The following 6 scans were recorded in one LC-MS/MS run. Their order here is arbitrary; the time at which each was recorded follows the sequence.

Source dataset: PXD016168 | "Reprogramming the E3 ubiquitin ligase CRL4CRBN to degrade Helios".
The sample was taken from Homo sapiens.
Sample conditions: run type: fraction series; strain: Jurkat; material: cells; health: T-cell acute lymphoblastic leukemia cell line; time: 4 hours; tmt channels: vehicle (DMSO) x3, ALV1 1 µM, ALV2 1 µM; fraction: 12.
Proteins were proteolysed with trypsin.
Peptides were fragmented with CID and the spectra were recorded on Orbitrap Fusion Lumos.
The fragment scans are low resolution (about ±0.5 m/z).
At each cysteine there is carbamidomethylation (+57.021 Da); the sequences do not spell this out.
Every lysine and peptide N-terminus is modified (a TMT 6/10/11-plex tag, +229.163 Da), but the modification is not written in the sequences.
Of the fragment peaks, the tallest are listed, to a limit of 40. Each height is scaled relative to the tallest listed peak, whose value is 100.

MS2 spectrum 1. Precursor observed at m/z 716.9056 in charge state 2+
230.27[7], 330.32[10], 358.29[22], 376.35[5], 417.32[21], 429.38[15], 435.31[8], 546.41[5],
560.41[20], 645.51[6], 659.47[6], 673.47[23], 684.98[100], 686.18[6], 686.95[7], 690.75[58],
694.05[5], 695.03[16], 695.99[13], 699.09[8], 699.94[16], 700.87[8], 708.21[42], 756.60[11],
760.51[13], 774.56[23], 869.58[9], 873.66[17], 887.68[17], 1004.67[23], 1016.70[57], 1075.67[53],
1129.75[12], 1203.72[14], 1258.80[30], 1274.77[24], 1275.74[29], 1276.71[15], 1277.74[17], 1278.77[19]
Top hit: QAMLTLELER
P(correct): 99%
Fragment matches: 330.32 a1+; 358.29 b1+; 417.32 y3+; 429.38 b2+; 546.41 y4+; 560.41 b3+; 645.51 a4+; 659.47 y5+; 673.47 b4+; 708.21 prec-H2O++; 756.60 b5-H2O+; 760.51 y6+; 774.56 b5+; 869.58 b6-H2O+; 873.66 y7+; 887.68 b6+; 1004.67 y8+; 1016.70 b7+; 1075.67 y9+; 1129.75 b8+; 1258.80 b9+
Eluted at 117.3 min

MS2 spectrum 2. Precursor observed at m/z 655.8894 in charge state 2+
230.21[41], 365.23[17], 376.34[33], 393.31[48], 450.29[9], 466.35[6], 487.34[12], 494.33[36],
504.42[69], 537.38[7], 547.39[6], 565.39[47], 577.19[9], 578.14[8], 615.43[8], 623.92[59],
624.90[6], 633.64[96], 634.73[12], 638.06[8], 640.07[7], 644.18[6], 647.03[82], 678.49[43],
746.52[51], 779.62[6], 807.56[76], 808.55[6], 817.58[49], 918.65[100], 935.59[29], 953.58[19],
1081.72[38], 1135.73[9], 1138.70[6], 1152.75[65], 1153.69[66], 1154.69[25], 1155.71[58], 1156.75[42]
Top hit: YTALEQK
P(correct): 99%
Fragment matches: 365.23 a1+; 376.34 y1+; 393.31 b1+; 466.35 a2+; 487.34 y2-NH3+; 494.33 b2+; 504.42 y2+; 537.38 a3+; 547.39 b3-H2O+; 565.39 b3+; 615.43 y3-H2O+; 633.64 y3+; 634.73 y3+ isotope; 647.03 prec-H2O++; 678.49 b4+; 746.52 y4+; 779.62 a5+; 807.56 b5+; 808.55 b5+ isotope; 817.58 y5+; 918.65 y6+; 935.59 b6+
Eluted at 53.4 min

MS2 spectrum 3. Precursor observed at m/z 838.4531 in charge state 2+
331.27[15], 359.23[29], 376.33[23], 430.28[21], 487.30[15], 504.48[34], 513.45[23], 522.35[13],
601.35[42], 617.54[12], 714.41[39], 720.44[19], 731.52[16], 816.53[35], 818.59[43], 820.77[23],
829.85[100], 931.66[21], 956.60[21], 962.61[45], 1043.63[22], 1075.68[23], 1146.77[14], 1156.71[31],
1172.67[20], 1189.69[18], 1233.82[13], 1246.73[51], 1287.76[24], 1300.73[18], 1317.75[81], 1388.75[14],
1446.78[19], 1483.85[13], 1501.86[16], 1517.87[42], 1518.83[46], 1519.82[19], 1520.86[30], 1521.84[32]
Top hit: EAGNINQSLMTLR
P(correct): 99%
Fragment matches: 331.27 a1+; 359.23 b1+; 430.28 b2+; 487.30 b3+; 601.35 b4+; 714.41 b5+; 720.44 y6+; 829.85 prec-H2O++; 956.60 b7+; 962.61 y8+; 1043.63 b8+; 1075.68 y9+; 1156.71 b9+; 1172.67 y10-NH3+; 1189.69 y10+; 1246.73 y11+; 1287.76 b10+; 1300.73 y12-NH3+; 1317.75 y12+; 1388.75 b11+; 1483.85 b12-H2O+; 1501.86 b12+
Eluted at 97.8 min

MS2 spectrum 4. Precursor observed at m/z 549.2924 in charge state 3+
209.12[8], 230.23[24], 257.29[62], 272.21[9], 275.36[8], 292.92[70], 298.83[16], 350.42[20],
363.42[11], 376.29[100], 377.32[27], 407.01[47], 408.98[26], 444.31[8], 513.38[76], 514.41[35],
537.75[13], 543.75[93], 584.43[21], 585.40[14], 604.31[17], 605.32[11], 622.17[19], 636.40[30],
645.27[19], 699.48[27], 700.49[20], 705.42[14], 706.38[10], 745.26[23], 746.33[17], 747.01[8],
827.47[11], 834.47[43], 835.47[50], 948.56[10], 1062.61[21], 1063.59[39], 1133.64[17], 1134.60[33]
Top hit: DVCTELDAHK
P(correct): 99%
Fragment matches: 257.29 y2++; 292.92 y3++; 350.42 y4++; 376.29 y1+; 377.32 y1+ isotope; 407.01 y5++; 408.98 b5-H2O++; 444.31 b2+; 513.38 y2+; 514.41 y2+ isotope; 543.75 prec-H2O+++; 584.43 y3+; 604.31 b3+; 699.48 y4+; 705.42 b4+; 834.47 b5+; 1062.61 b7+; 1133.64 b8+
Eluted at 41.8 min

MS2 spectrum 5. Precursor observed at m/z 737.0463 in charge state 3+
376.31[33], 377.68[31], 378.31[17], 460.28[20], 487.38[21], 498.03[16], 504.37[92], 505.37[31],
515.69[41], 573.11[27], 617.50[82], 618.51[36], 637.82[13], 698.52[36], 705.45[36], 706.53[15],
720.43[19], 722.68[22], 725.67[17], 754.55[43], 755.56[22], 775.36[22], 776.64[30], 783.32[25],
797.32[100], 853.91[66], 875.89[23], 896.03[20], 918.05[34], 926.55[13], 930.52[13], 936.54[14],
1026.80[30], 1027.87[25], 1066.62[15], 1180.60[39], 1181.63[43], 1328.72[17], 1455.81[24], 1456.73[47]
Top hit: ETPYSEEDFQHLQK
P(correct): 99%
Fragment matches: 376.31 y1+; 460.28 b2+; 487.38 y2-NH3+; 504.37 y2+; 505.37 y2+ isotope; 573.11 y7++; 617.50 y3+; 618.51 y3+ isotope; 637.82 y8++; 720.43 b4+; 754.55 y4+; 755.56 y4+ isotope; 797.32 b11++; 875.89 y12++; 936.54 b6+; 1180.60 b8+; 1455.81 b10+
Eluted at 75.3 min

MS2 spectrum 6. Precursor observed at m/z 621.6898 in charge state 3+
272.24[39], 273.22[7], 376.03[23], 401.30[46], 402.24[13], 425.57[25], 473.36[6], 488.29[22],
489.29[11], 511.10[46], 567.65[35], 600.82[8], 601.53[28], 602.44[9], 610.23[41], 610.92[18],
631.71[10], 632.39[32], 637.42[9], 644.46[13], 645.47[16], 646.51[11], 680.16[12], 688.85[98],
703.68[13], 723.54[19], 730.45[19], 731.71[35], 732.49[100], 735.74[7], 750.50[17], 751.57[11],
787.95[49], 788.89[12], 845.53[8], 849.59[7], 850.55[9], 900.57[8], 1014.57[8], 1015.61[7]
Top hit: AAPPALVNGLELSEPR
P(correct): 99%
Fragment matches: 272.24 y2+; 376.03 b6++; 401.30 y3+; 402.24 y3+ isotope; 425.57 b7++; 473.36 b8-H2O++; 488.29 y4+; 511.10 b9++; 567.65 b10++; 601.53 y5+; 602.44 y5+ isotope; 637.42 b5+; 688.85 b12++; 730.45 y6+; 731.71 b13++; 750.50 b6+; 849.59 b7+; 900.57 y8+; 1014.57 y9+
Eluted at 140.2 min